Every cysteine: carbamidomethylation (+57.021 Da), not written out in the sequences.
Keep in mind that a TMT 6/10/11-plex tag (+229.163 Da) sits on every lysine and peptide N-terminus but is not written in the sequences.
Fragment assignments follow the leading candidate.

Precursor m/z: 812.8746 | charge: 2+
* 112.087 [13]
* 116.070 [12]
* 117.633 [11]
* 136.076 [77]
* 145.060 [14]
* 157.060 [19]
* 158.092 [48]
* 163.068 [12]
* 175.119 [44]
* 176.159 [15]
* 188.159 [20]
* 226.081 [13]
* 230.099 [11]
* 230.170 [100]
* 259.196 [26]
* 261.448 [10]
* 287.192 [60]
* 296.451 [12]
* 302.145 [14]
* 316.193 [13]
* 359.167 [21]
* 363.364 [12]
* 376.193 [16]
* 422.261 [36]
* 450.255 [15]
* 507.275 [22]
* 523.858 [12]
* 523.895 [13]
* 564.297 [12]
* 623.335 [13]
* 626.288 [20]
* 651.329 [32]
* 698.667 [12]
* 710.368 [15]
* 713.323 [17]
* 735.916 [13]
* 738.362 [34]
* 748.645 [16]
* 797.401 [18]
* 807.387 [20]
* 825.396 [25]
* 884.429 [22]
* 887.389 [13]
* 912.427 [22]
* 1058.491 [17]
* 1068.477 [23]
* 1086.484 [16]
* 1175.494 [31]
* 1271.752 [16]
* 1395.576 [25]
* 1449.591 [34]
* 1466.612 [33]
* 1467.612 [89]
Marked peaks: intact tag (230.170) | immonium Y (136.076) | b1+ (287.192) | y1-NH3+ (158.092) | y1+ (175.119) | a2+ (422.261) | b6+ (738.362) | b5+ (651.329) | y13+ (1175.494) | a1+ (259.196) | b7+ (825.396) | b10-H2O+ (1068.477) | a8+ (884.429) | b8+ (912.427) | b3+ (507.275) | y4-NH3+ (359.167) | y6+ (626.288) | b7-H2O+ (807.387) | a7+ (797.401) | y7+ (713.323) | a10+ (1058.491) | b10+ (1086.484) | y4+ (376.193) | b2+ (450.255) | a6+ (710.368) | y3-NH3+ (302.145) | GS internal (145.060) | y9+ (887.389) | immonium R-NH3 (112.087) | a5+ (623.335) | b4+ (564.297)
Sequence: GYGGSSSSSSYGSGR, 0.99
Mods: only the fixed ones | Elemental formula: C63[13C]4H102N19[15N]O27 | Mass error: +1.1 ppm | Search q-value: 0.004 | Precursor neutral mass: 1623.735 Da | Cleavage: one end was not made by the enzyme | Stretches of unproven order: G12-G14

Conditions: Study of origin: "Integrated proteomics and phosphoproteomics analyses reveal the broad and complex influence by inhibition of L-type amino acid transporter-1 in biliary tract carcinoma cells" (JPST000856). The analysed material came from Homo sapiens. Recorded for this sample: strain: KKU-213; material: biliary tract cancer cells; extract: whole proteome. Digestion enzyme: trypsin. Instrument of acquisition: Q Exactive.